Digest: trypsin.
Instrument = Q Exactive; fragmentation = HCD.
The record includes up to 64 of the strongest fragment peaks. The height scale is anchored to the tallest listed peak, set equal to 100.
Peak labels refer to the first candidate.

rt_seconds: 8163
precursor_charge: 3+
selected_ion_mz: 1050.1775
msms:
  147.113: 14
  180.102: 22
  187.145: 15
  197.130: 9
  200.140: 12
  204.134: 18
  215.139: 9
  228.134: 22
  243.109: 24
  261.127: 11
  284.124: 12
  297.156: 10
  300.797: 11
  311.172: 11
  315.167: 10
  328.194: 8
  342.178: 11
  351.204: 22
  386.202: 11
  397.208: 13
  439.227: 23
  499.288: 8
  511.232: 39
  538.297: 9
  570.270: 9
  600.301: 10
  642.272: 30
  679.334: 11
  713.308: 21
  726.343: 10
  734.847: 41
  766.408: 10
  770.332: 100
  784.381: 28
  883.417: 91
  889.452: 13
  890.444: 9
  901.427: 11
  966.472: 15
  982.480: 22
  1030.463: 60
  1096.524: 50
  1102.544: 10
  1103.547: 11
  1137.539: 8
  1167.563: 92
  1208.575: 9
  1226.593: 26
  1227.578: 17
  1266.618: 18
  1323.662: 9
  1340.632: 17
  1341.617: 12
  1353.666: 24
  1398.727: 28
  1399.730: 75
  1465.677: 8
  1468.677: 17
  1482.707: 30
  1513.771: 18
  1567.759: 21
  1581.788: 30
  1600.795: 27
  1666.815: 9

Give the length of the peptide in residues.
The peptide has 29 residues.

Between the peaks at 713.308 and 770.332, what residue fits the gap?
That is a gap of 57.024, so it matches glycine (G) (residue mass 57.021).

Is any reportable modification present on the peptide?
Yes, the peptide has oxidation on M2 and carbamidomethylation on C26.

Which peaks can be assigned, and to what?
{"147.113": "y1 +K", "204.134": "y2 +G", "351.204": "y3 +F", "511.232": "y4 +C[+57.0215]", "642.272": "y5 +M", "713.308": "y6 +A", "770.332": "y7 +G", "883.417": "y8 +I", "982.480": "y9 +V", "1096.524": "y10 +N", "1167.563": "y11 +A", "1266.618": "y12 +V", "1353.666": "y13 +S", "1482.707": "y14 +E", "1581.788": "y15 +V", "261.127": "b2 +LM[+15.9949]", "901.427": "b8", "1030.463": "b9 +E", "1226.593": "b11 +PV", "1340.632": "b12 +N", "1468.677": "b13 +Q", "734.847": "b13^2+", "1567.759": "b14 +V", "784.381": "b14^2+", "1666.815": "b15 +V", "1465.677": "y14-NH3", "197.130": "b2-CH4SO", "397.208": "b4-CH4SO", "966.472": "b9-CH4SO", "1208.575": "b11-H2O", "726.343": "b13-NH3^2+", "200.140": "int QV-CO", "228.134": "int QV", "243.109": "int NQ", "311.172": "int PVN", "342.178": "int VNQ", "439.227": "int PVNQ", "538.297": "int PVNQV"}

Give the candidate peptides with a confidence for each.
LM[+15.9949]AEVGHFEPVNQVVESVANVIGAMC[+57.0215]FGK
P(correct): 99%

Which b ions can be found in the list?
b2, b8, b9, b11, b12, b13, b14 and b15.

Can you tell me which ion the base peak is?
It is y7 at m/z 770.332: the last 7 residues (GAMCFGK), charge 1+.

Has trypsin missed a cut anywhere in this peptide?
No missed sites.

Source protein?
Cytochrome P450 1A2 (Cyp1a2, P04799), residues 178 to 206.